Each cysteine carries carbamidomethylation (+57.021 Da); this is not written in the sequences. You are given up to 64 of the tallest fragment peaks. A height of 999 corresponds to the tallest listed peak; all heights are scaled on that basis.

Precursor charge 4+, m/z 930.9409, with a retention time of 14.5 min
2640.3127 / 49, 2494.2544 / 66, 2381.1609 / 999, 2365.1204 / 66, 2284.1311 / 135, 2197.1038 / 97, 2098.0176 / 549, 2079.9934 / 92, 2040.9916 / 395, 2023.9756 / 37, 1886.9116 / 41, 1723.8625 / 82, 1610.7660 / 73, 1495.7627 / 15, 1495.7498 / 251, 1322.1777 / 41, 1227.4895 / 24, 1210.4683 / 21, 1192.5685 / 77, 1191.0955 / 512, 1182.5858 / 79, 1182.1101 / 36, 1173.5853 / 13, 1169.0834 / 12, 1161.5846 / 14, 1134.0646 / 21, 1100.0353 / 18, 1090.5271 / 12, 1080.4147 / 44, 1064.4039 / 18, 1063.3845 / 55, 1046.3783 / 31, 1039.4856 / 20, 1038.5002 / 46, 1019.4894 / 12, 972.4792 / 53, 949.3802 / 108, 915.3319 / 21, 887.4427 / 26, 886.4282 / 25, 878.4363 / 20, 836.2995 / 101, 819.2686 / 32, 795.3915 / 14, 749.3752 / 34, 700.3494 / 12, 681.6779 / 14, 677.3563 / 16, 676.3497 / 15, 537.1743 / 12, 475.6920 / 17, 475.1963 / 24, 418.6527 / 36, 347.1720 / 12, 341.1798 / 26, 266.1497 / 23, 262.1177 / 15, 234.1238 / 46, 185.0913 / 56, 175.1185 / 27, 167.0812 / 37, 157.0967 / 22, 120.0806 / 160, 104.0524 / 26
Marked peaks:
104.0524	imm M
120.0806	imm F
157.0967	internal VG
167.0812	internal PS-H2O
175.1185	y1
185.0913	internal PS
234.1238	a2
262.1177	b2
341.1798	internal PSVG
537.1743	b4
819.2686	b7-NH3
836.2995	b7
949.3802	b8
972.4792	y16++
1063.3845	b9-NH3
1080.4147	b9
1090.5271	y19-NH3++
1134.0646	y20-NH3++
1182.5858	y21-NH3++
1191.0955	y21++
1210.4683	b10-NH3
1227.4895	b10
1495.7498	y12
1610.7660	y13
1723.8625	y14
1886.9116	y15
2023.9756	y17-NH3
2040.9916	y17
2079.9934	y18-H2O
2098.0176	y18
2197.1038	y19
2284.1311	y20
2381.1609	y21
2494.2544	y22
Match: NFCDANNLMFIPSVGPGYIDTSIRPWNNHNTR
Confidence: 99%
PTMs: only the fixed ones; Formula: C163H242N48O49S2; Monoisotopic mass: 3719.7362 Da; Error: -0.4 ppm; Share of listed intensity explained: 85%; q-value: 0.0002; Observed mass: 3719.734 Da

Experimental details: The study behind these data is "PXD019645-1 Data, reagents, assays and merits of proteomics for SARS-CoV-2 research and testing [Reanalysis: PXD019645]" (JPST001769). Digest: trypsin. The instrument in this experiment was Orbitrap Fusion Lumos.